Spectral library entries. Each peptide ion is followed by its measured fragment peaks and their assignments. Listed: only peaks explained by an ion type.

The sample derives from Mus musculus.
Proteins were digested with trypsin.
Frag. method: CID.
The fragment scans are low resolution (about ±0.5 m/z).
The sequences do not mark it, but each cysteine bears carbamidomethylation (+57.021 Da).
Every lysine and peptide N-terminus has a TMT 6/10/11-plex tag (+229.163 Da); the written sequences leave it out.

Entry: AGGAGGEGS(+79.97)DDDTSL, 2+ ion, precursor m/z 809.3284
301.30 = 58 [b1+]
320.13 = 33 [y3+]
486.24 = 111 [b4+]
600.37 = 113 [b6+]
711.23 = 318 [b7-H2O+]
712.40 = 61 [b7-H2O+ isotope]
729.40 = 346 [b7+]
791.44 = 999 [y8-H3PO4+]
800.16 = 634 [parent-H2O++]
1068.24 = 38 [b10+]
1085.52 = 37 [b11-H3PO4+]
1132.36 = 76 [y11+]
1200.49 = 34 [b12-H3PO4+]
1298.39 = 186 [b12+]
1301.37 = 55 [b13-H3PO4+]
1317.30 = 33 [y14+]
1381.49 = 45 [b13-H2O+]
1399.39 = 268 [b13+]
1468.46 = 36 [b14-H2O+]
Confidence in the match: almost certain, 99%

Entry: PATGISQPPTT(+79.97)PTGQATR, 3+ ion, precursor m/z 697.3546
407.07 = 23 [y8-H3PO4++]
556.20 = 36 [b4+]
594.80 = 113 [y11-H2O++]
603.74 = 999 [y11++]
669.24 = 97 [b5+]
730.16 = 55 [y7+]
731.21 = 15 [y7+ isotope]
756.25 = 27 [b6+]
866.30 = 44 [b7-H2O+]
867.22 = 11 [b7-H2O+ isotope]
884.27 = 475 [b7+]
885.36 = 116 [b7+ isotope]
1109.30 = 26 [y10+]
1206.41 = 55 [y11+]
Confidence in the match: highly likely, 95%